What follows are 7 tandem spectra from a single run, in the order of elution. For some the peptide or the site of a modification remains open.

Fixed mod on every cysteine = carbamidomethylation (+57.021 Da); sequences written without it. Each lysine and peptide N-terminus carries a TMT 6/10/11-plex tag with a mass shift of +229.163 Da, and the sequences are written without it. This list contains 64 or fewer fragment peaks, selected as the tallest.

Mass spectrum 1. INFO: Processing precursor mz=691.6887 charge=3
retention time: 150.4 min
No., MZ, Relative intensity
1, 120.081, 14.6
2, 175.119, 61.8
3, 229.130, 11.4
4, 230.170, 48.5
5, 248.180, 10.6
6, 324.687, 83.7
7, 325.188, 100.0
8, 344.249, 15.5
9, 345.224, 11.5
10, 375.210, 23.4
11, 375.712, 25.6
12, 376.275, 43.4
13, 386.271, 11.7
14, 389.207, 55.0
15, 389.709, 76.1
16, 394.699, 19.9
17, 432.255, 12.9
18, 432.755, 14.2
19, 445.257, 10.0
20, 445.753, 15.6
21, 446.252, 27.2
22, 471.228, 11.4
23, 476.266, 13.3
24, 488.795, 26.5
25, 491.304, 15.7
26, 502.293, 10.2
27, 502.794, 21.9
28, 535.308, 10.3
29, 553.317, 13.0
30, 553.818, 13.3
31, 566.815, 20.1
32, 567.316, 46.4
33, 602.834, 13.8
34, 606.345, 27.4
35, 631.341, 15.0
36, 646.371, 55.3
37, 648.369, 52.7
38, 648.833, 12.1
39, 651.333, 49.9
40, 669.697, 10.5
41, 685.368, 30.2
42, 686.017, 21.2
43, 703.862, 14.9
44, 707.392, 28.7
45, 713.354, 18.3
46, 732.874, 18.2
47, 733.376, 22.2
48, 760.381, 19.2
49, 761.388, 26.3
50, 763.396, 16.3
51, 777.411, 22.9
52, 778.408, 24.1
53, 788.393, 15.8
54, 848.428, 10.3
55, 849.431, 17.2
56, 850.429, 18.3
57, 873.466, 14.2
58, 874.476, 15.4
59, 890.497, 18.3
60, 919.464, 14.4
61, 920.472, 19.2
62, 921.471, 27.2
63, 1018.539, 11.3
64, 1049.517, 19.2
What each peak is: no assignments
Best match: unidentified

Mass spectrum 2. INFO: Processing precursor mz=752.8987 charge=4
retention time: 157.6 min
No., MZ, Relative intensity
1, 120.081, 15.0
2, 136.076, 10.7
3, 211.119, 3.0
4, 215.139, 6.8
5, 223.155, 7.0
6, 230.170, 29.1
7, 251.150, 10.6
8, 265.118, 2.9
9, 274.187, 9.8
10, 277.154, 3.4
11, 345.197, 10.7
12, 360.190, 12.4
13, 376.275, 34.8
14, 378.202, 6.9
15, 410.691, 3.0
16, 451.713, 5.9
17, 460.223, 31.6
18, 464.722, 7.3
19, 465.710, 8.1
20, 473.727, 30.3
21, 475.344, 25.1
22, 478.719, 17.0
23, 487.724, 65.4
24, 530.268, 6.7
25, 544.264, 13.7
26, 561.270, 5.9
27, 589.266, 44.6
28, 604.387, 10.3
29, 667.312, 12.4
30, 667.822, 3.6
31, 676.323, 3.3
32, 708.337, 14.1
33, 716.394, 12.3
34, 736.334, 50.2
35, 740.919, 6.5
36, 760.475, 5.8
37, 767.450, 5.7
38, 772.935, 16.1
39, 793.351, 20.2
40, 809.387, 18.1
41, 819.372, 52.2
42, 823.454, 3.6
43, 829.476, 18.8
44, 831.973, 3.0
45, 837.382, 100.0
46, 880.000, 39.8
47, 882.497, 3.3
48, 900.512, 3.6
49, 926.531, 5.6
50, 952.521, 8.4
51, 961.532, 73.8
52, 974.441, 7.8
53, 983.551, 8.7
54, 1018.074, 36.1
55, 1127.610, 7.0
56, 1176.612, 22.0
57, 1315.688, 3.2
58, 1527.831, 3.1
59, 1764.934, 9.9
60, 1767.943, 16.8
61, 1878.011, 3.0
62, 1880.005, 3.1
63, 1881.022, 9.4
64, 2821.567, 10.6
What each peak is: 837.382 -> b5; 961.532 -> y14^2+; 487.724 -> b6^2+; 819.372 -> b5-H2O; 736.334 -> b4; 589.266 -> b3; 880.000 -> y13^2+; 1018.074 -> y15^2+; 376.275 -> y1; 460.223 -> b2; 230.170 -> tag ion; 475.344 -> y2; 1176.612 -> y8; 829.476 -> y12^2+; 809.387 -> a5; 478.719 -> b6-H2O^2+; 772.935 -> y11^2+; 120.081 -> immonium F; 708.337 -> a4; 544.264 -> b7^2+; 667.312 -> b9-H2O^2+; 360.190 -> internal-LYT-H2O; 716.394 -> y10^2+; 345.197 -> b1; 136.076 -> immonium Y; 251.150 -> internal-HL; 604.387 -> y3; 952.521 -> y14-H2O^2+; 974.441 -> b6; 223.155 -> internal-HL-CO; 378.202 -> internal-LYT; 215.139 -> internal-TL; 561.270 -> a3; 767.450 -> y4; 277.154 -> internal-LY; 676.323 -> b9^2+; 1315.688 -> y9-NH3; 1527.831 -> y11-NH3; 265.118 -> internal-YT
Best match: DDEFTHLYTLIVRPD[Dehydrated]NTYEVK (favoured, 75%) or DDEFTHLYTLIVRPDNT[Dehydrated]YEVK (outside chance, 10%) or other (outside chance, 15%)
Species: Homo sapiens

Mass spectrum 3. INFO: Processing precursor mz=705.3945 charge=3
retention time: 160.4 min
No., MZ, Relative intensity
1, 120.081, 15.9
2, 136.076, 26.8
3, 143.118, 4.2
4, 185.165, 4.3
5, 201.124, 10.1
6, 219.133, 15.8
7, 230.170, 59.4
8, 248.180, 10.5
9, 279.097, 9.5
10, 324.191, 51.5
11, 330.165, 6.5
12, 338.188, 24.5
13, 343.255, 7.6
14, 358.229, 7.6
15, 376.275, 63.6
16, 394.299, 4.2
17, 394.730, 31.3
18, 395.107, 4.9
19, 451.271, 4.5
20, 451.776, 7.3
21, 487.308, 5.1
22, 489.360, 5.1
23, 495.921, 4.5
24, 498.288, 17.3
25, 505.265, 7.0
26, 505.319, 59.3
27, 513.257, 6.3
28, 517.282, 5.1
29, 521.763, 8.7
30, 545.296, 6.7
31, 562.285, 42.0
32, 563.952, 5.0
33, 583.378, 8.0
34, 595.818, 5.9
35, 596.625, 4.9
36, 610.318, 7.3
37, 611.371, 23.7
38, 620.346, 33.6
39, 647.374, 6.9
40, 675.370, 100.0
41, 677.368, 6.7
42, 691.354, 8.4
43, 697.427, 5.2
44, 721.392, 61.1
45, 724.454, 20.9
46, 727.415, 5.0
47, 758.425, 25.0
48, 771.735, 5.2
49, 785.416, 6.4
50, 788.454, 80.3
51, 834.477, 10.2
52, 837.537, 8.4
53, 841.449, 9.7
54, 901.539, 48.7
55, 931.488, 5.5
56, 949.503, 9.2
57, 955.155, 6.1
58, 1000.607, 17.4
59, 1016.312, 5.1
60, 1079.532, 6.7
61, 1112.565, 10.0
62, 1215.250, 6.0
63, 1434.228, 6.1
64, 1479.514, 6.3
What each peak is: 675.370 -> b5; 788.454 -> b6; 376.275 -> y1; 721.392 -> y4; 230.170 -> tag ion; 505.319 -> y2; 901.539 -> b7; 562.285 -> b4; 620.346 -> y3; 136.076 -> immonium Y; 611.371 -> b5-CH4SO; 724.454 -> b6-CH4SO; 1000.607 -> b8; 498.288 -> b4-CH4SO; 834.477 -> y5; 1112.565 -> y7; 279.097 -> internal-YD; 949.503 -> y6; 837.537 -> b7-CH4SO; 358.229 -> b2; 505.265 -> b3; 647.374 -> a5; 330.165 -> internal-DIT; 931.488 -> y6-H2O; 487.308 -> y2-H2O
Best match: GAM[Oxidation]GIILVYDITDEK as its M+2 isotope (secure, 99%)
Cleavages seen: 13 of 14
Species: Homo sapiens

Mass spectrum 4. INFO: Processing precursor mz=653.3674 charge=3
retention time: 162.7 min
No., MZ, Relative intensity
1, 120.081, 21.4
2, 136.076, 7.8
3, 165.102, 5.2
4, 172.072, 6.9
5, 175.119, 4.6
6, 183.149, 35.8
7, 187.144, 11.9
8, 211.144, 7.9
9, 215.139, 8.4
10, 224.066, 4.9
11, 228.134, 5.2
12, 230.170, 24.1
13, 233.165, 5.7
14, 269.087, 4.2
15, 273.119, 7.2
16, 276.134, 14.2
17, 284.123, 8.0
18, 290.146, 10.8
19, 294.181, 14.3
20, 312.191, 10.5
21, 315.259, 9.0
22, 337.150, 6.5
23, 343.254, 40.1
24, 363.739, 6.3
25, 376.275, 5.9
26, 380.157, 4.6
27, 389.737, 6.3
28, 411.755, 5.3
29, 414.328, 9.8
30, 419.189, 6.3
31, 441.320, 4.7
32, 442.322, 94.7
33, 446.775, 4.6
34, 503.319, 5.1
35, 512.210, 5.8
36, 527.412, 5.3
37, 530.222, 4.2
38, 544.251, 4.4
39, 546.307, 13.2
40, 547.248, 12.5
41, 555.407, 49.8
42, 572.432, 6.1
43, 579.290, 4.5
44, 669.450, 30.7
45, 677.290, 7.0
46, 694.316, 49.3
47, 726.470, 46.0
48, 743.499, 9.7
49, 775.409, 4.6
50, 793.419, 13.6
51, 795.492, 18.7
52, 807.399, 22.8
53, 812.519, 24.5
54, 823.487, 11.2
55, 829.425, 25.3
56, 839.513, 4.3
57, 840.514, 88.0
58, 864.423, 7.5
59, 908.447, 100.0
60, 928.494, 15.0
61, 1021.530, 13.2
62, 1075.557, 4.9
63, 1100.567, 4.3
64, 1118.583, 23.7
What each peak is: 908.447 -> y7; 442.322 -> b2; 840.514 -> b6; 555.407 -> b3; 694.316 -> y5; 726.470 -> b5; 343.254 -> b1; 183.149 -> internal-PI-CO; 669.450 -> b4; 812.519 -> a6; 230.170 -> tag ion; 1118.583 -> y9; 807.399 -> y6; 120.081 -> immonium F; 294.181 -> internal-PIT-H2O; 276.134 -> internal-FQ; 1021.530 -> y8; 547.248 -> y4; 187.144 -> internal-IT-CO; 823.487 -> b6-NH3; 290.146 -> y2; 312.191 -> internal-PIT; 414.328 -> a2; 315.259 -> a1; 215.139 -> internal-IT; 211.144 -> internal-PI; 273.119 -> y2-NH3; 677.290 -> y5-NH3; 172.072 -> internal-NG; 419.189 -> y3; 527.412 -> a3; 228.134 -> internal-IN; 1100.567 -> y9-H2O; 530.222 -> y4-NH3
Best match: LVINGNPITIFQERD (secure, 99%)
Cleavages seen: 13 of 14
Species: Homo sapiens

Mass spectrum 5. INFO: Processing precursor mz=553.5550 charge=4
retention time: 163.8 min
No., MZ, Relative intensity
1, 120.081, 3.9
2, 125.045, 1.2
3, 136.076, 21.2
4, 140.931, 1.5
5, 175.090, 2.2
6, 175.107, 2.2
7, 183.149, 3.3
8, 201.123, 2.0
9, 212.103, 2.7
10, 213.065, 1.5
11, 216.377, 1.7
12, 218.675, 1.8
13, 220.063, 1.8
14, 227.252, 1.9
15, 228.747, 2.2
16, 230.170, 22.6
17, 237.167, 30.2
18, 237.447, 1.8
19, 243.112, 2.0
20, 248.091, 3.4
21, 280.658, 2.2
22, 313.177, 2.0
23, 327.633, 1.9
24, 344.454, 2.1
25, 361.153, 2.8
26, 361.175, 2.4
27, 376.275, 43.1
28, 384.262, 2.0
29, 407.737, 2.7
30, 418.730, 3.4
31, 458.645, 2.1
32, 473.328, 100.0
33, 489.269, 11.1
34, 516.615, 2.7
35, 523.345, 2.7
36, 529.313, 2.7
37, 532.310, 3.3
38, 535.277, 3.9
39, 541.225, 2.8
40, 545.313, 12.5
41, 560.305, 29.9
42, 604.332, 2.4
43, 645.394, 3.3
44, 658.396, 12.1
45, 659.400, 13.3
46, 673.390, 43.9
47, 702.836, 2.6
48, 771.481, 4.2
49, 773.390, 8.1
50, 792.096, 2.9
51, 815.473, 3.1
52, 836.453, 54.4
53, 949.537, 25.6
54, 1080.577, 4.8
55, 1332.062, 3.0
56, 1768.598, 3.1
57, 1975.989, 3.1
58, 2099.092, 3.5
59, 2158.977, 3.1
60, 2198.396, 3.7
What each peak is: 473.328 -> y2; 836.453 -> b5; 673.390 -> b4; 376.275 -> y1; 237.167 -> y2^2+; 560.305 -> b3; 949.537 -> b6; 230.170 -> tag ion; 136.076 -> immonium Y; 489.269 -> b2; 1080.577 -> b7; 645.394 -> a4; 532.310 -> a3; 361.153 -> internal-MAGT; 201.123 -> internal-TV
Best match: VCALYIMAGTVDDVPK as its M+1 isotope (secure, 99%)
Cleavages seen: 8 of 15
Species: Homo sapiens

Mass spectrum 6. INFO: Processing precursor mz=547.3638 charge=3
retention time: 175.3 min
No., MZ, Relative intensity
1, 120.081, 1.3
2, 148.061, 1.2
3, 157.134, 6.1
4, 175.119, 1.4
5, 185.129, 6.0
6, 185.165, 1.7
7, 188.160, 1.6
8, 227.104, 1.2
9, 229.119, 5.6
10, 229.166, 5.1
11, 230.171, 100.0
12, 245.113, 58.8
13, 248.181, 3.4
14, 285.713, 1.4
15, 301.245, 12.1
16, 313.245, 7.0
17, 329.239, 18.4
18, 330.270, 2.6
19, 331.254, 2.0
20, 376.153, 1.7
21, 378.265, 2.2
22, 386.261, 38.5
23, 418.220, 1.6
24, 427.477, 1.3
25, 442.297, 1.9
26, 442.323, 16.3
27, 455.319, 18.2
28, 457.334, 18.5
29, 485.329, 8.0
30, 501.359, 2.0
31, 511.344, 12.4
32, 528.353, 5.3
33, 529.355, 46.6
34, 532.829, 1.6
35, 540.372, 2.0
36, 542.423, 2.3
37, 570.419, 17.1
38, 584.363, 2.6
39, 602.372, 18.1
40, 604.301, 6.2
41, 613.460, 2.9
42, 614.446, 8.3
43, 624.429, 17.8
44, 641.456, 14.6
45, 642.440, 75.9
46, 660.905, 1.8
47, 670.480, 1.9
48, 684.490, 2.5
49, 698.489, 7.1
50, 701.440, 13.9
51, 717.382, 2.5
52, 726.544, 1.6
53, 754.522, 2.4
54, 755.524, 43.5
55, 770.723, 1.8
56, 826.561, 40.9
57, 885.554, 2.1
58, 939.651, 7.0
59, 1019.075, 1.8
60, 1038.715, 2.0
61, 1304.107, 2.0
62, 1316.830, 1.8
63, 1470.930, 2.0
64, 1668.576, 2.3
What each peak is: 230.171 -> tag ion; 642.440 -> b4; 245.113 -> y2; 529.355 -> b3; 755.524 -> b5; 826.561 -> b6; 457.334 -> internal-VK; 329.239 -> b1; 455.319 -> internal-KP; 602.372 -> y3; 624.429 -> b4-H2O; 570.419 -> internal-LVK; 442.323 -> b2; 641.456 -> internal-ALVK; 701.440 -> y4; 511.344 -> b3-H2O; 301.245 -> a1; 614.446 -> a4; 698.489 -> b9^2+; 939.651 -> b7; 157.134 -> internal-LA-CO; 185.129 -> internal-LA; 584.363 -> y3-H2O; 885.554 -> y6; 1038.715 -> b8; 501.359 -> a3; 148.061 -> y1; 227.104 -> y2-H2O
Best match: VLSLLALVKPE (secure, 99%)
Cleavages seen: 10 of 10
Species: Homo sapiens

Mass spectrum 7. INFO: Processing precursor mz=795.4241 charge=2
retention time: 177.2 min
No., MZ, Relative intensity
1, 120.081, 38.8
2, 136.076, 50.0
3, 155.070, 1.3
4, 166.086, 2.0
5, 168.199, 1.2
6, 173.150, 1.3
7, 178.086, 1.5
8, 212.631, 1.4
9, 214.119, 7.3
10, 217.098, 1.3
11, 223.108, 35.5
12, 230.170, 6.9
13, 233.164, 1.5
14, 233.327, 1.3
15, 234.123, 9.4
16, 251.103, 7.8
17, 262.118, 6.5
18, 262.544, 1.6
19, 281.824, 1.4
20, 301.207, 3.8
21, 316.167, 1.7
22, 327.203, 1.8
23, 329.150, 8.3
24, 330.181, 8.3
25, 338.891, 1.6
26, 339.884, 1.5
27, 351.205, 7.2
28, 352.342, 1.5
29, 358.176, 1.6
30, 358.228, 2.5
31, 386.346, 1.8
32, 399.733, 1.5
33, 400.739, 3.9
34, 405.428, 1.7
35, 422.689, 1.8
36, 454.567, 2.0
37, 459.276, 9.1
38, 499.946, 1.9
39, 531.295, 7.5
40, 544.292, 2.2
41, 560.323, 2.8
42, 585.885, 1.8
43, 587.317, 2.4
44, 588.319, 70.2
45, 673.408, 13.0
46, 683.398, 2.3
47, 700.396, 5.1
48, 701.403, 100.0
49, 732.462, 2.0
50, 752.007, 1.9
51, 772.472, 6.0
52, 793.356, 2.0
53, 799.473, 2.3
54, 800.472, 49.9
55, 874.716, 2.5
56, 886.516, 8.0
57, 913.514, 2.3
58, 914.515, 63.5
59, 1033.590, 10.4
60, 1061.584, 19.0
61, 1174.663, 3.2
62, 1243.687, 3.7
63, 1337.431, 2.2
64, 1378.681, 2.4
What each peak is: 701.403 -> b5; 588.319 -> b4; 914.515 -> b7; 136.076 -> immonium Y; 800.472 -> b6; 120.081 -> immonium F; 223.108 -> internal-SY-CO; 1061.584 -> b8; 673.408 -> a5; 1033.590 -> a8; 234.123 -> internal-NF-CO; 459.276 -> b3; 329.150 -> y2; 886.516 -> a7; 251.103 -> internal-SY; 214.119 -> internal-VN; 230.170 -> tag ion; 262.118 -> internal-NF; 772.472 -> a6; 301.207 -> b1; 1243.687 -> b10-H2O; 1174.663 -> b9; 560.323 -> a4; 358.228 -> b2; 683.398 -> b5-H2O; 166.086 -> y1; 327.203 -> internal-LVN
Best match: AGTELVNFLSYF (secure, 99%)
Cleavages seen: 11 of 11
Species: Homo sapiens

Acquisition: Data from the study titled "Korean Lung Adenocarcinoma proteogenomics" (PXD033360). In terms of species, the sample is from Homo sapiens. Recorded for this sample: material: lung tissue; clinical group: never-smoker lung adenocarcinoma without EGFR or ALK alteration; extract: tryptic peptides, high-pH reversed-phase fraction, global proteome; fraction: 12. Digest: trypsin. Tandem mass spectra were obtained on Q Exactive by means of HCD fragmentation.